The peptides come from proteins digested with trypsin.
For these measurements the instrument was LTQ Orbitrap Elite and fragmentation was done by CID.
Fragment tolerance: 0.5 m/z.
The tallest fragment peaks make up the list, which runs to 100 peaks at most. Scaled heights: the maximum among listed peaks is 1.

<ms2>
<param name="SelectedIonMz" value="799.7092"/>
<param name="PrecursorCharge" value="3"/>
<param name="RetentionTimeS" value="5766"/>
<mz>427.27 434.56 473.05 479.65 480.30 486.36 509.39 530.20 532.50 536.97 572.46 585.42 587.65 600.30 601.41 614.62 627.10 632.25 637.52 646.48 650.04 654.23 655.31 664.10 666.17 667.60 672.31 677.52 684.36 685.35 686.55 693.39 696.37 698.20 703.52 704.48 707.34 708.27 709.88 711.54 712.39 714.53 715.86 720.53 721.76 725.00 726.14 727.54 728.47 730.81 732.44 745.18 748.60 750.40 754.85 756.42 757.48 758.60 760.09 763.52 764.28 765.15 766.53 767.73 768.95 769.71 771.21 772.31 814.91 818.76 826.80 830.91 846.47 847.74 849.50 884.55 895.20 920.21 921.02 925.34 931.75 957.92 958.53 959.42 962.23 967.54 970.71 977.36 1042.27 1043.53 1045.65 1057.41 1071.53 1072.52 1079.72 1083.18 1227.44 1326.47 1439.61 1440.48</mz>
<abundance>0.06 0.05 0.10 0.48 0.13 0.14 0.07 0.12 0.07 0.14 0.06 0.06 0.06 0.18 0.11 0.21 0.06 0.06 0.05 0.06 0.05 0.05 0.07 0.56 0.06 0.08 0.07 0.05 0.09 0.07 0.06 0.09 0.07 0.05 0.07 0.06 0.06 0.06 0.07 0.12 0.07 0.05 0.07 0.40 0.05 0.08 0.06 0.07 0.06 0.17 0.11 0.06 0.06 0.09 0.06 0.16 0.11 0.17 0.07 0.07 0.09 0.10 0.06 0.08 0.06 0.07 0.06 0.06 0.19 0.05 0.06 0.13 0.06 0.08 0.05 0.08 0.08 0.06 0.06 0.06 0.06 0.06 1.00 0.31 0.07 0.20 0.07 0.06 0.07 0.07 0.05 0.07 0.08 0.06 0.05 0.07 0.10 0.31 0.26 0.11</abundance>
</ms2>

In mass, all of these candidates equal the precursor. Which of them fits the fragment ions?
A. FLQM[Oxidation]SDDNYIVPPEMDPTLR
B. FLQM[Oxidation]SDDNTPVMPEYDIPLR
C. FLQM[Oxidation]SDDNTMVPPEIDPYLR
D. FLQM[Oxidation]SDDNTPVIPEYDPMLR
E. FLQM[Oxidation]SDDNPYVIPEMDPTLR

Final answer: E, FLQM[Oxidation]SDDNPYVIPEMDPTLR. b and y ions matched to peaks: 10 for A, 4 for B, 5 for C, 4 for D and 15 for E.

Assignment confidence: 99%
Peaks accounted for:
y8	958.53
b11²⁺	664.10
y8²⁺	479.65
b12²⁺	720.53
b11	1326.47
y8 iso1	959.42
b12	1439.61
b10²⁺	614.62
b8	967.54
y4	486.36
y14²⁺	830.91
b12-H2O²⁺	711.54
y6	732.44
b12 iso1	1440.48
b10	1227.44
y9	1071.53
y9 iso1	1072.52